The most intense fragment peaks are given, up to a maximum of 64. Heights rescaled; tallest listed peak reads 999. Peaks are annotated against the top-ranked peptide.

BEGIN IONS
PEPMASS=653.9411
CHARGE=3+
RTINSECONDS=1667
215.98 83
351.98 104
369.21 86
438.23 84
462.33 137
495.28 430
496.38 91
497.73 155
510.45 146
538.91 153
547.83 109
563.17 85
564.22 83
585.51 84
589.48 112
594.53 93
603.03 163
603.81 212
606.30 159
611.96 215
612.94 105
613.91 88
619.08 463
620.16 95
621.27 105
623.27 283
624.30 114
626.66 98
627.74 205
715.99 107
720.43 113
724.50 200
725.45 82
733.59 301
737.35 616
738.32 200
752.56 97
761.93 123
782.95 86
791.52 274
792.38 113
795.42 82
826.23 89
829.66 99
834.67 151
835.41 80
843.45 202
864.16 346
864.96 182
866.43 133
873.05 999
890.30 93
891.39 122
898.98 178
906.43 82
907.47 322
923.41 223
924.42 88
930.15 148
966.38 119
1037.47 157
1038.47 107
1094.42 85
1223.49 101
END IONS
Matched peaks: y3 (438.23) | y4 (495.28) | y5 (623.27) | y6 (737.35) | y6 2+ (369.21) | y7 (866.43) | y8 (923.41) | y8 2+ (462.33) | y9 2+ (497.73) | y14 2+ (791.52) | y15 2+ (873.05) | y16 2+ (930.15) | b8 (966.38) | b9 (1037.47) | b10 (1094.42) | b10 2+ (547.83) | b11 (1223.49) | b14 2+ (761.93) | b15 2+ (843.45) | b16 2+ (907.47) | y5-NH3 (606.30) | y8-NH3 (906.43) | b13 2+ or y13 2+ (733.59) | y4 iso1 (496.38) | y5 iso1 (624.30) | y6 iso1 (738.32) | y8 iso1 (924.42) | b9 iso1 (1038.47)
Interpretation: TNYDHYGDAGENQGYQK (0.99)
Mods: none | Formula: C83H114N24O32 | Calculated monoisotopic mass: 1958.8031 Da | Precursor mass error: -0.8 ppm | Protein match: DnaJ homolog subfamily C member 16 (Dnajc16, Q80TN4) | Residues: 87-103 | Protein's organism: Mus musculus | Measured neutral mass: 1958.801 Da

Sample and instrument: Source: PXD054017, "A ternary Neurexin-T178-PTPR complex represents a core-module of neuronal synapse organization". Organisms in this study: Mus musculus and Rattus norvegicus. Sample conditions: material: brain membrane fraction; treatment: affinity purification with anti-GBRG2; method: Orbitrap Elite, CID top10. Enzyme used for proteolysis: trypsin. MS2 resolution: low (0.5 m/z tolerance).